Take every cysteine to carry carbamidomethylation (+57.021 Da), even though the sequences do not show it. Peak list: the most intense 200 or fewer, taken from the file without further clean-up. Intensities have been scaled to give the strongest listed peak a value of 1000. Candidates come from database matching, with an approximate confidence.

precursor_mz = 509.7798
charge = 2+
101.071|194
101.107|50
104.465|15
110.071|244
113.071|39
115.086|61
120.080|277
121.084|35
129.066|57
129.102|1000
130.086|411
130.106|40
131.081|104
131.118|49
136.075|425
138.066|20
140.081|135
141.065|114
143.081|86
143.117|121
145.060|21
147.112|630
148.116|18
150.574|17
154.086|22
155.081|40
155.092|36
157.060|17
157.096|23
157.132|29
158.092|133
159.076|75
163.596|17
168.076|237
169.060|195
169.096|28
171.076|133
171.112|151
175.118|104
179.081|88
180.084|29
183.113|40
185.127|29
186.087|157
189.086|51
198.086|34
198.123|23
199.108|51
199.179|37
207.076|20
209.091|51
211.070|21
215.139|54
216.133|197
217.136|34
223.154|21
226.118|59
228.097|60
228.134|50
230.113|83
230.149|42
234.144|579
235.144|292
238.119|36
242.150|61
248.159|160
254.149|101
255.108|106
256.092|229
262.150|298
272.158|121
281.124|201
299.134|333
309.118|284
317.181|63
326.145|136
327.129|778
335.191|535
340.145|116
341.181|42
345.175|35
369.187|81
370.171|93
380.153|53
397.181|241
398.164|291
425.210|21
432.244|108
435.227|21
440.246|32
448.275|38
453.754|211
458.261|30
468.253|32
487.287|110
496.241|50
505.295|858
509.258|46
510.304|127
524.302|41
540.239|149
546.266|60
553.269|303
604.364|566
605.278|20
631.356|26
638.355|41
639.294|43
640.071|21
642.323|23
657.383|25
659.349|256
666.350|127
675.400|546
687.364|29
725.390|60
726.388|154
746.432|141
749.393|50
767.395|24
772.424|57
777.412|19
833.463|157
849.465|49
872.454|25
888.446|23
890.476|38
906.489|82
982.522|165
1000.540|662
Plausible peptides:
  QGSAAVGLTSK | firm
Chemical formula: C42H75N13O16; Monoisotopic mass: 1017.5455 Da; Share of listed intensity explained: 60%; Cleavages seen: 9 of 10; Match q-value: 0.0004; From protein: Proteasome core particle subunit alpha 6 (DASC09_039890, A0AAV5QPP7)
What each peak is:
147.11,y1
234.14,y2
335.19,y3
448.28,y4
505.30,y5
604.36,y6
675.40,y7
746.43,y8
833.46,y9
186.09,b2
129.10,y1-H2O
130.09,y1-NH3
216.13,y2-H2O
317.18,y3-H2O
487.29,y5-H2O
168.08,b2-H2O
169.06,b2-NH3
255.11,b3-H2O
256.09,b3-NH3
326.15,b4-H2O
327.13,b4-NH3
397.18,b5-H2O
398.16,b5-NH3
553.27,b7-H2O
666.35,b8-H2O
767.40,b9-H2O
101.07,a1
158.09,a2
115.09,internal AA-CO
131.08,internal SA-CO
141.07,internal SA-H2O
143.08,internal AA
143.12,internal AV-CO
145.06,internal GS
157.10,internal VG
159.08,internal SA
171.08,internal TS-H2O
171.11,internal AV
189.09,internal TS
215.14,internal LT
228.13,internal AVG
230.11,internal SAA
242.15,internal AAV
254.15,internal GLT-H2O
272.16,internal GLT
101.11,K immonium
130.11,y1-H2O isotope
148.12,y1 isotope
217.14,y2-H2O isotope

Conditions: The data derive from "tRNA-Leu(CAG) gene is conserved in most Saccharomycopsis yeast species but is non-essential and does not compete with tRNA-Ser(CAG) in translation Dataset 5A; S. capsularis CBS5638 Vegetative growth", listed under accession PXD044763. Source organism: Saccharomycopsis capsularis. Conditions of this sample: strain: CBS5638; material: cells; time: 3 days (vegetative growth); medium: YPD agar. Proteolytic enzyme: trypsin. Acquisition instrument: Q Exactive. The peak lists were processed by MaxQuant, which moves fragments of known charge to their 1+ m/z.